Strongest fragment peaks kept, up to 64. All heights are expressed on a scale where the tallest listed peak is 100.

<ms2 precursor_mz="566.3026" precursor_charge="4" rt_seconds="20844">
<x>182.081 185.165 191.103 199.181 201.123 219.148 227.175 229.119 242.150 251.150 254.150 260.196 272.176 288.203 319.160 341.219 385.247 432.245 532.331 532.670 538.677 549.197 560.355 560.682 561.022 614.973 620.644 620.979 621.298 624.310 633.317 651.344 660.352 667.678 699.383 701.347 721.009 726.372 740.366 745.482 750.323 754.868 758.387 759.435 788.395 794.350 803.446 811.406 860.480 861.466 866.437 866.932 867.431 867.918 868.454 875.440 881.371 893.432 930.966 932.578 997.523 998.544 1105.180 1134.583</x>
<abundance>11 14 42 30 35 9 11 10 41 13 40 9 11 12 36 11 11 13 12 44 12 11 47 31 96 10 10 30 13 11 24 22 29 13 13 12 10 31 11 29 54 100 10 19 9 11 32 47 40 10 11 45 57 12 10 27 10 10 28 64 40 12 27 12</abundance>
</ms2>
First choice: ATVLQQLGWMHHTVDLLGDK, probability 0.99
Chemical formula: C101H160N28O29S
Mass error: +8.2 ppm
Cleavages seen: 13 of 19
Peak labels: b3-H2O at 254.150, y3 at 319.160, int. VLQ at 341.219, b4 at 385.247, y4 at 432.245, b11-H2O++ at 624.310, b11++ at 633.317, y6 at 660.352, b18+++ at 667.678, y12++ at 726.372, y13++ at 754.868, y7 at 759.435, y14++ at 811.406, y8 at 860.480, y15-H2O++ at 866.437, y15-NH3++ at 866.932, y15-NH3++ isotope at 867.431, y15++ at 875.440, y16-NH3++ at 930.966, y9 at 997.523, y10 at 1134.583

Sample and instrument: Species of origin: Homo sapiens. Conditions of this sample: material: cell lysate tryptic digest; method: 1D RP UHPLC-MS/MS, 600 min gradient. Enzymatic digestion was performed using trypsin. The spectra were recorded with HCD fragmentation.